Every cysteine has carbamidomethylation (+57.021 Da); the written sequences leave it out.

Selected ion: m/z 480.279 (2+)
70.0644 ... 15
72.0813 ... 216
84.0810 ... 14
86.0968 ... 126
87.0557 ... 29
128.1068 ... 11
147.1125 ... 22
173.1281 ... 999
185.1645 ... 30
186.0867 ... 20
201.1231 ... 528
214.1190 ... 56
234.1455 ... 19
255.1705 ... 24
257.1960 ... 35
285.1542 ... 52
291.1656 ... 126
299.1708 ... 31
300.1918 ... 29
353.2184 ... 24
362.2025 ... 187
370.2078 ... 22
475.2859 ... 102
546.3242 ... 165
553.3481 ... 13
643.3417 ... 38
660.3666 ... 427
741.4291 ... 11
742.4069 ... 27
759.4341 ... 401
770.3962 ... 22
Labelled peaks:
- 147.1125: y1 +K
- 234.1455: y2 +S
- 291.1656: y3 +G
- 362.2025: y4 +A
- 475.2859: y5 +L
- 546.3242: y6 +A
- 660.3666: y7 +N
- 759.4341: y8 +V
- 201.1231: b2 +SL
- 300.1918: b3 +V
- 643.3417: y7-NH3
- 741.4291: y8-H2O
- 742.4069: y8-NH3
- 173.1281: a2
- 186.0867: internal NA
- 214.1190: internal VN
- 285.1542: internal VNA
- 299.1708: internal NAL
- 370.2078: internal NALA
- 72.0813: imm(V)
- 84.0810: imm(K-NH3)
- 86.0968: imm(L/I)
- 87.0557: imm(N)
Interpretation: SLVNALAGSK
Reliability: 99%
Other contenders: -
Monoisotopic mass: 958.5447 Da | Matched intensity: 95% | Bond coverage: 8 of 9 | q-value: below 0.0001 | Organism: Sordaria macrospora | Precursor neutral mass: 958.543 Da

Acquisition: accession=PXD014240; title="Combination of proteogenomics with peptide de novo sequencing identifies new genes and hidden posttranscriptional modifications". The sample was taken from Sordaria macrospora. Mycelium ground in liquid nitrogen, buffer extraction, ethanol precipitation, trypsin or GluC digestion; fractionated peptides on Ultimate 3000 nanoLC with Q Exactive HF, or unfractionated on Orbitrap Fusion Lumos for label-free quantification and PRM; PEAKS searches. Sample conditions: strain: R19027 (wild type); genotype: wild type; genome: PRJNA391581; material: mycelium; time: 7 days; medium: BMM liquid medium; method: trypsin digestion, pH 8. The digest was prepared with trypsin.